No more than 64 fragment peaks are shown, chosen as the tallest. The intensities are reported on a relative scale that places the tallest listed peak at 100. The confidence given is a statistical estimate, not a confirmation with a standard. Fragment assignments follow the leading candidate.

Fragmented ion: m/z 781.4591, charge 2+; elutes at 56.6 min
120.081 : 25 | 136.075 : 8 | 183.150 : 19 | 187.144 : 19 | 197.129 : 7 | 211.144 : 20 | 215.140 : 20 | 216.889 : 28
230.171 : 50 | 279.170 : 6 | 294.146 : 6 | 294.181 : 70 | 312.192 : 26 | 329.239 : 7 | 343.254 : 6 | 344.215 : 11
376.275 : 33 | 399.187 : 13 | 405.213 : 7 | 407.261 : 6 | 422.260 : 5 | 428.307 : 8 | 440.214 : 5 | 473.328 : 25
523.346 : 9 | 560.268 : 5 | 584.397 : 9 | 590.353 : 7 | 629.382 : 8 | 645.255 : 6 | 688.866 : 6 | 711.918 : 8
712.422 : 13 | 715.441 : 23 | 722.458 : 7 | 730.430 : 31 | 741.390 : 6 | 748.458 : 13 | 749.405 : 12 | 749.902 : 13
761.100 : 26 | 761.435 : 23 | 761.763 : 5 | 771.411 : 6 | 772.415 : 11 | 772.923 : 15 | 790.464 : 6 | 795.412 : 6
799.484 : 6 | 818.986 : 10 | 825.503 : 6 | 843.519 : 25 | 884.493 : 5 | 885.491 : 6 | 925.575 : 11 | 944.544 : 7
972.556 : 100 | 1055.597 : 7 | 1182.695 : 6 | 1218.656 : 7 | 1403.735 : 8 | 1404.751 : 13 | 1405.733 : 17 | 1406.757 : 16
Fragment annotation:
279.170 → y2+ +LF
590.353 → y5+ +PLT
329.239 → b1+ +(tmt)-V
428.307 → b2+ +V
629.382 → b4+ +SN
730.430 → b5+ +T
843.519 → b6+ +I
972.556 → b7+ +E
1182.695 → b9+ +PL
712.422 → b5-H2O+
825.503 → b6-H2O+
294.181 → internal-PLT-H2O
312.192 → internal-PLT
120.081 → imm. F
230.171 → tag ion
Peptide candidates: {"(tmt)-VVSNTIEPLTLF": "99%"}
Chemical formula: C70[13C]4H121N14[15N]O21; Theoretical neutral mass: 1560.8966 Da; Precursor mass error: +4.5 ppm; Backbone bonds with an ion: 8 of 11; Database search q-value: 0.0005; Neutral mass: 1560.904 Da; Residues the ladder does not order: S3-N4, P8-L9, L11-F12

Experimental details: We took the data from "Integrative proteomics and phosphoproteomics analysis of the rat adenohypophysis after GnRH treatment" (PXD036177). Organism: Rattus norvegicus. The protease here was trypsin. Instrument used: Q Exactive HF. Fragmentation used: HCD.